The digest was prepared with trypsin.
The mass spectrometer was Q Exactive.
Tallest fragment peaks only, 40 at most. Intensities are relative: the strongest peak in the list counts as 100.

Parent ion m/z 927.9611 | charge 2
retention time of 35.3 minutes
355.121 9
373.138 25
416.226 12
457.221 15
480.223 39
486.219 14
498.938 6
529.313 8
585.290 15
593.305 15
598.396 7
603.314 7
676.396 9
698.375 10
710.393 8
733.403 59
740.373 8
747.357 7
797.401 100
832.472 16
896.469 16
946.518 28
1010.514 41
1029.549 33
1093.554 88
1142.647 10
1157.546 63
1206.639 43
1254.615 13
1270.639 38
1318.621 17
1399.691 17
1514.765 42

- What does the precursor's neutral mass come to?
  That works out to 1853.908 Da: (m/z − 1.00728) × 2.

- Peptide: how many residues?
  Peptide length = 16 residues.

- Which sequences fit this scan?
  {"LVDEQIM(+15.99)NVGFISM(+15.99)AR": "99%"}

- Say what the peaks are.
  480.223 -> y4; 593.305 -> y5; 740.373 -> y6; 797.401 -> y7; 896.469 -> y8; 1010.514 -> y9; 1157.546 -> y10; 1270.639 -> y11; 585.290 -> b5; 698.375 -> b6; 416.226 -> y4-CH4SO; 529.313 -> y5-CH4SO; 733.403 -> y7-CH4SO; 832.472 -> y8-CH4SO; 946.518 -> y9-CH4SO; 1093.554 -> y10-CH4SO; 1206.639 -> y11-CH4SO; 373.138 -> DEQ internal; 486.219 -> DEQI internal

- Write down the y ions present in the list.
  y4, y5, y6, y7, y8, y9, y10 and y11.

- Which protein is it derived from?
  Glutathione S-transferase U5 (GSTU5, P46421), residues 102 to 117 (other genes whose proteins hold it: 1).

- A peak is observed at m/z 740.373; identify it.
  The peak at m/z 740.373 belongs to y6, i.e. the last 6 residues (FISMAR), charge 1+.

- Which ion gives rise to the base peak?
  The annotation at m/z 797.401 is y7, which stands for the last 7 residues (GFISMAR), charge 1+.